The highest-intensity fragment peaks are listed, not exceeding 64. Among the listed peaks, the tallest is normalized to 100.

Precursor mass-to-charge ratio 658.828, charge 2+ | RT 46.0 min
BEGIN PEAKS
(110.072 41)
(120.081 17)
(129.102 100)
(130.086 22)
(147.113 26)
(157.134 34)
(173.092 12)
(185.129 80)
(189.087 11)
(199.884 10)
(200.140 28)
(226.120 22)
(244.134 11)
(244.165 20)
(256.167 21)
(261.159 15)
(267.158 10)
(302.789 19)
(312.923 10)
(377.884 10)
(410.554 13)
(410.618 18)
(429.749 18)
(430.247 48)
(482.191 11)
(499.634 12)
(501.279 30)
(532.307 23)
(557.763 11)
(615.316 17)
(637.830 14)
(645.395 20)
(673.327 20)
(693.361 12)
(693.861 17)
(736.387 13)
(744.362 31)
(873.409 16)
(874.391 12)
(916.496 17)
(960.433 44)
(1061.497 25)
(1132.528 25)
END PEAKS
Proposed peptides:
1) LAATSEAGDAPWK [99%]
Mods: none | Chemical formula: C58H89N15O20 | Theoretical neutral mass: 1315.6408 Da | Bonds covered: 9 of 12 | From protein: Unconventional myosin-X (Myo10, F8VQB6) | Location: 1775-1787
Identified fragments: 147.113 = y1 +K | 430.247 = y3 +PW | 501.279 = y4 +A | 673.327 = y6 +GD | 744.362 = y7 +A | 873.409 = y8 +E | 960.433 = y9 +S | 1061.497 = y10 +T | 1132.528 = y11 +A | 185.129 = b2 +LA | 256.167 = b3 +A | 129.102 = y1-H2O | 130.086 = y1-NH3 | 557.763 = y11-H2O++ | 157.134 = a2 | 173.092 = internal-AT | 189.087 = internal-TS

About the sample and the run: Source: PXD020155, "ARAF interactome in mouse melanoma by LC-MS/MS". The specimen is from Mus musculus. Sample details: strain: NRAS-mutated mouse melanoma cells; material: cultured melanoma cells; medium: HAM F-12 with 10% fetal bovine serum; extract: anti-ARAF immunoprecipitation, on-bead tryptic digest. The protein sample was treated with trypsin for digestion. Acquired on Q Exactive HF-X with HCD.